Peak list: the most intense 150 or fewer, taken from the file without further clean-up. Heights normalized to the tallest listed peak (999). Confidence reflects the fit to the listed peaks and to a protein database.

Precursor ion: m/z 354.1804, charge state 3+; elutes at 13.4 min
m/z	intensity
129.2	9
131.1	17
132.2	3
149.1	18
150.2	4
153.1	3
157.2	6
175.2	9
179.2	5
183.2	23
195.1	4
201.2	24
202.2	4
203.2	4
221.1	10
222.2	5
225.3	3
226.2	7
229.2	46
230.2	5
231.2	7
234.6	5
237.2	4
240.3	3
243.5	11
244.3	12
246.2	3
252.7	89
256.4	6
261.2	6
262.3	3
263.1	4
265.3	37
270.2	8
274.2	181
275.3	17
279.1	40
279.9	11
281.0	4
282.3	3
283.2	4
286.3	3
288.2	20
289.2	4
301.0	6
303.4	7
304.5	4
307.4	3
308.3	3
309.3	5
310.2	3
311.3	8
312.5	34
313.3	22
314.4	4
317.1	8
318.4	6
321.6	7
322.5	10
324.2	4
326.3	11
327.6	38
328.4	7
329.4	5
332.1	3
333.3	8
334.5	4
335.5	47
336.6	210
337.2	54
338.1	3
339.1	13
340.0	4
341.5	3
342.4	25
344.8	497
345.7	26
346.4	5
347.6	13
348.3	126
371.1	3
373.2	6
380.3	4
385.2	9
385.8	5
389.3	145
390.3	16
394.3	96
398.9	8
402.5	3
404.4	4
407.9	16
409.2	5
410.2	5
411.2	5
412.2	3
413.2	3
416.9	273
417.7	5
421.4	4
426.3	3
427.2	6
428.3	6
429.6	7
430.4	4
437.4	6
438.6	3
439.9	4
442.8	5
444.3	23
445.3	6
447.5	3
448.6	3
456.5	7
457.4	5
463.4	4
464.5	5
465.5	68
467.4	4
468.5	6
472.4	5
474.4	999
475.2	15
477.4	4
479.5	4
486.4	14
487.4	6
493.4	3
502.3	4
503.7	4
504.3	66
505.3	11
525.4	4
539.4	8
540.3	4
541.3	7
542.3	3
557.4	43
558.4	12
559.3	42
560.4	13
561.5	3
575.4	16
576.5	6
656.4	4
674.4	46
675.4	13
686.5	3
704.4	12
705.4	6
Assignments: 274.2 = y2 +VR | 389.3 = y3 +D | 504.3 = y4 +N[Deamidated] | 252.7 = y4^2+ | 416.9 = y7^2+ +KEA | 474.4 = y8^2+ +D | 229.2 = b2 +LD | 557.4 = b5 +KEA | 336.6 = b6^2+ +N[Deamidated] | 394.3 = b7^2+ +D | 465.5 = y8-H2O^2+ | 201.2 = a2 | 348.3 = precursor-H2O^3+ | 390.3 = y3 isotope | 505.3 = y4 isotope | 558.4 = b5 isotope
Best match: LDKEAN[Deamidated]DVR
Assignment confidence: 98%
Lower-ranked matches: none
Chemical formula: C43H73N13O18 | Mass error: -0.3 ppm | Share of listed intensity explained: 59% | Cleavages seen: 5 of 8 | Source protein: Acetate kinase (ackA, Q18B36) | Position in protein: 355-363 | Measured neutral mass: 1059.519 Da | Residues whose order the peaks leave open: K3-A5, V8-R9

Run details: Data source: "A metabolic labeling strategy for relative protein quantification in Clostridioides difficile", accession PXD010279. The sample originates from Clostridioides difficile 630. The sample: strain: 630Δerm; material: cells; extract: cytosolic protein fraction; medium: brain heart infusion (BHI) complex medium; time: late exponential phase; internal standard: 15N-labelled cells grown on 15N-CDCM. Peptides were produced with trypsin as the protease. The fragmentation method was CID, and the measurements were made on LTQ Orbitrap Velos. The fragment scans are low resolution (about ±0.5 m/z).